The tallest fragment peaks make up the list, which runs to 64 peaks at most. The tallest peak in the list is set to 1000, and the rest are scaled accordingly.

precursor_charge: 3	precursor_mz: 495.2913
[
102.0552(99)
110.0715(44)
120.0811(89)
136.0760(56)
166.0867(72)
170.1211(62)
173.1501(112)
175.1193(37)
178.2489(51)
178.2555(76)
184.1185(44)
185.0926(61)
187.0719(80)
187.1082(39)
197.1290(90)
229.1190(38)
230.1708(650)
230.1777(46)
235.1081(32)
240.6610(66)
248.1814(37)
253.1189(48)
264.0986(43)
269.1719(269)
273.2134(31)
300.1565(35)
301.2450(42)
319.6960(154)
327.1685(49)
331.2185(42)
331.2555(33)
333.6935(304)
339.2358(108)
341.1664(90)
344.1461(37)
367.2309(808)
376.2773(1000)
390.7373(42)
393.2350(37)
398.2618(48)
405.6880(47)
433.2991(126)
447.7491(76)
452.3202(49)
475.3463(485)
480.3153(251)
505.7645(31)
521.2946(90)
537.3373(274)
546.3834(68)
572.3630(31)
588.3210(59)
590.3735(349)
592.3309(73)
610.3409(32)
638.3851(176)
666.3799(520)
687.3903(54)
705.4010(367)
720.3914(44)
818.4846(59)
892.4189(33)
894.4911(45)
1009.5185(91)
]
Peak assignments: [(376.28, "y(1)+ +K[+229.1629]"), (475.35, "y(2)+ +V"), (590.37, "y(3)+ +D"), (705.40, "y(4)+ +D"), (818.48, "y(5)+ +L"), (367.23, "b(1)+ +[+229.1629]-H"), (184.12, "b(1)++"), (480.32, "b(2)+ +L"), (240.66, "b(2)++"), (537.34, "b(3)+ +G"), (269.17, "b(3)++"), (666.38, "b(4)+ +E"), (333.69, "b(4)++"), (894.49, "b(6)+ +LD"), (447.75, "b(6)++"), (1009.52, "b(7)+ +D"), (572.36, "y(3)-H2O+"), (687.39, "y(4)-H2O+"), (339.24, "a(1)+"), (452.32, "a(2)+"), (638.39, "a(4)+"), (187.07, "int GE"), (229.12, "int LD"), (300.16, "int LGE"), (344.15, "int LDD"), (102.06, "E immonium"), (110.07, "H immonium"), (230.17, "intact tag")]
Match: [+229.1629]-HLGELDDVK[+229.1629] 0.99
Modified residues: a TMT 6/10/11-plex tag on the N-terminus and a TMT 6/10/11-plex tag on K9
Monoisotopic mass: 1482.8448 Da
Bonds covered: 8 of 8
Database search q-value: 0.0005
Species: Desulfitobacterium hafniense
Observed mass: 1482.852 Da
Specificity: one end was not made by the enzyme

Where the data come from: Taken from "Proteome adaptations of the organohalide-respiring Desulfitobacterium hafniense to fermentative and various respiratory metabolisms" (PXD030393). Derived from Desulfitobacterium hafniense DCB-2. Experimental condition: strain: DCB-2; material: cells; extract: OFF-Gel peptide fraction; fraction: 02. Proteolysis: trypsin. The fragmentation method was HCD, and the measurements were made on Orbitrap Fusion Lumos.